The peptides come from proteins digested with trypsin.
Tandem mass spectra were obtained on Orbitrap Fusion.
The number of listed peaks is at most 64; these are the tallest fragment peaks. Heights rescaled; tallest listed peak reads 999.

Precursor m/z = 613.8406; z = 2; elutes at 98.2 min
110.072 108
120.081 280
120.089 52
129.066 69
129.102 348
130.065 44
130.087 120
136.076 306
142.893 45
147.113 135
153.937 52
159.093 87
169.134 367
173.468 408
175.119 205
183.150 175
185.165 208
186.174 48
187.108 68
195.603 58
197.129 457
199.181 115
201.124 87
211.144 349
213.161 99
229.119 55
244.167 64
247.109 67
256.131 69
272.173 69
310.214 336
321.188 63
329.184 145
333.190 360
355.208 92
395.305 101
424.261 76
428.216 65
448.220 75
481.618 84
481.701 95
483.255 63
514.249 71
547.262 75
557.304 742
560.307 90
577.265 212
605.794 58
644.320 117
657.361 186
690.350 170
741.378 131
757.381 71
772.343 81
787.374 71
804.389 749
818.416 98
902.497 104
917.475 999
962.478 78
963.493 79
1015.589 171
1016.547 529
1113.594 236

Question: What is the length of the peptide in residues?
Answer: 11 residues long.

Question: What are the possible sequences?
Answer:
1. IPVINLEDGTR - 0.99

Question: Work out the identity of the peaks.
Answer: internal-PV-CO (169.134); y1 (175.119); a2 (183.150); internal-VI-CO (185.165); internal-PV (197.129); b2 (211.144); internal-VI (213.161); b3 (310.214); y3 (333.190); internal-PVIN (424.261); y4 (448.220); y10++ (557.304); y5 (577.265); y6 (690.350); y7-NH3 (787.374); y7 (804.389); y8 (917.475); y9 (1016.547); y10 (1113.594)

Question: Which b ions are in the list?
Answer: b2 and b3.

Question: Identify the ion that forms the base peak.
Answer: That peak, m/z 917.475, is y8: the last 8 residues (INLEDGTR), charge 1+.

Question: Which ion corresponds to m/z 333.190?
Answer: The signal at m/z 333.190 is annotated y3: the last 3 residues (GTR), charge 1+.

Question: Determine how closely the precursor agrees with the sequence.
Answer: Taking 613.8406 as the calculated m/z, the error equals 0.0 ppm.